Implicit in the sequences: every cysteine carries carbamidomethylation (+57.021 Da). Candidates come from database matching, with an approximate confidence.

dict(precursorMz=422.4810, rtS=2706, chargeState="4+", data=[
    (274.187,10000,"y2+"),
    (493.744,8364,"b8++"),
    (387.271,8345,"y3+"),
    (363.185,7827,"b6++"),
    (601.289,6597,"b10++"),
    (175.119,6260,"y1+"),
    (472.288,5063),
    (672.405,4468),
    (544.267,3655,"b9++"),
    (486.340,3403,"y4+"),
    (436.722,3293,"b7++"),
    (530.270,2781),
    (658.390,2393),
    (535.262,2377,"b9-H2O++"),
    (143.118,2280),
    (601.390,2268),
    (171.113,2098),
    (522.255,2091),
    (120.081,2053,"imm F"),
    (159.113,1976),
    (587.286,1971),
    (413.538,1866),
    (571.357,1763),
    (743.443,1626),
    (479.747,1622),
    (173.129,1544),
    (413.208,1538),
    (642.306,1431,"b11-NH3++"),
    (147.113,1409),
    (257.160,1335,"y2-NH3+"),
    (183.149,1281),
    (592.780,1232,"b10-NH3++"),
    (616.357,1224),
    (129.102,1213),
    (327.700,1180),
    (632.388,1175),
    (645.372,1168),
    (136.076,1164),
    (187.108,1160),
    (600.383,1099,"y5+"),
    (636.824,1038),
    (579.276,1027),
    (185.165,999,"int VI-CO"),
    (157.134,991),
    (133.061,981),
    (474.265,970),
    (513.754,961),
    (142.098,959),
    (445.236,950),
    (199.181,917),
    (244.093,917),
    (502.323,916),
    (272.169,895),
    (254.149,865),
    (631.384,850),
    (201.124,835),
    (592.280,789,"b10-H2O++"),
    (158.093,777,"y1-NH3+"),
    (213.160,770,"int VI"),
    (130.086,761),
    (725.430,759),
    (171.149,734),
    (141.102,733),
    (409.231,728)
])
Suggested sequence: REARPDFNTNVIVR
Estimated confidence: 0.99
Mods: none
Calculated monoisotopic mass: 1685.8962 Da
Error: -0.7 ppm
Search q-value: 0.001
Precursor neutral mass: 1685.895 Da

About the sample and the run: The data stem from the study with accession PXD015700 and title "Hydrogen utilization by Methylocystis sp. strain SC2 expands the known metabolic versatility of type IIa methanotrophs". The sample was taken from Methylocystis hydrogenophila. Sample details: strain: SC2; material: cells. Enzyme used for proteolysis: trypsin. The mass spectrometer was Q Exactive.